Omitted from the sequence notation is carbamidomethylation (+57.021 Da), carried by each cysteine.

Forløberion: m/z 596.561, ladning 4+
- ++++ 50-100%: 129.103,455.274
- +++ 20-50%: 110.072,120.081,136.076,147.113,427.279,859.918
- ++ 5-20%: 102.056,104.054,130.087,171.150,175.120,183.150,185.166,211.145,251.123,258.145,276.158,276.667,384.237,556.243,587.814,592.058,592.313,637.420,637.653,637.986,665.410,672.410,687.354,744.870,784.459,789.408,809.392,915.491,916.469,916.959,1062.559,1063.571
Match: RGLGAPLTEDQQNRLSEEIEK (0.90)
Chemical formula: C99H167N31O37 | Calculated mass: 2382.2139 Da | Neutral mass: 2382.215 Da | Order not fixed by the main ion series: R1-G4, Q11-I19
Peak assignments:
455.274 → b5
129.103 → y1-H2O
859.918 → y14^2
427.279 → a5
147.113 → y1
809.392 → y13^2
744.870 → y12^2
276.667 → b6^2
592.313 → p-H2O^4 M+1
665.410 → b7
384.237 → b4
183.150 → int(PL-CO)
130.087 → y1-NH3
592.058 → p-H2O^4
258.145 → y2-H2O
102.056 → Imm-E
637.420 → a7
687.354 → y11^2
276.158 → y2
211.145 → int(PL)

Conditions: Derived from Homo sapiens. Sample conditions: material: cells; extract: HLA class I bound peptides (immunoprecipitation); fraction: SCX fraction 3. MS2 fragmentation method: HCD.